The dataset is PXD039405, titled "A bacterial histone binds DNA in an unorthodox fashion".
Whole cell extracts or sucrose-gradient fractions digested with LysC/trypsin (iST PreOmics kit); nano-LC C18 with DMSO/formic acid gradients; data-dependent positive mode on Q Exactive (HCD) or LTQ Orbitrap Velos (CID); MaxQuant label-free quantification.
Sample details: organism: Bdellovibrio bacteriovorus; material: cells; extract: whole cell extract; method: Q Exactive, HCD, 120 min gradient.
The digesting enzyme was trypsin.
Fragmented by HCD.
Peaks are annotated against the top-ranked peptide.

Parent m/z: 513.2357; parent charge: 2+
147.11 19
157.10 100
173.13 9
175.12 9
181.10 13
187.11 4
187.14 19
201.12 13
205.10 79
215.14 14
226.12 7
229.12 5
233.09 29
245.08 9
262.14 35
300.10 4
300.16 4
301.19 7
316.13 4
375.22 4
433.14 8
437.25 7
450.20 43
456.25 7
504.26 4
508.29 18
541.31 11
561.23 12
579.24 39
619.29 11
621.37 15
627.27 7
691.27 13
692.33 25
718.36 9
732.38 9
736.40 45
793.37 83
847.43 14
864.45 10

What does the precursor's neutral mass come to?
1024.457 Da [(m/z − 1.00728) × 2].

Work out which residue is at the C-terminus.
Lysine, written K.

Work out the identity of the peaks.
y1 = 147.11, y2 = 262.14, y4 = 450.20, y5 = 579.24, y6 = 692.33, y7 = 793.37, b2 = 233.09, y5-H2O = 561.23, b3-H2O = 316.13, a2 = 205.10, internal TL-CO = 187.14, internal TL = 215.14, internal LEG = 300.16, internal EGMD = 433.14

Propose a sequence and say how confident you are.
TMTLEGMDK [almost certain, 99%]

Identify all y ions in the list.
y1, y2, y4, y5, y6 and y7.

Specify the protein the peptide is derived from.
DNA topoisomerase 1 (topA, A0A1Z3NAT3, Bdellovibrio bacteriovorus), residues 610 to 618.

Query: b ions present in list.
b2.

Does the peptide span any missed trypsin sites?
Missed sites: 0.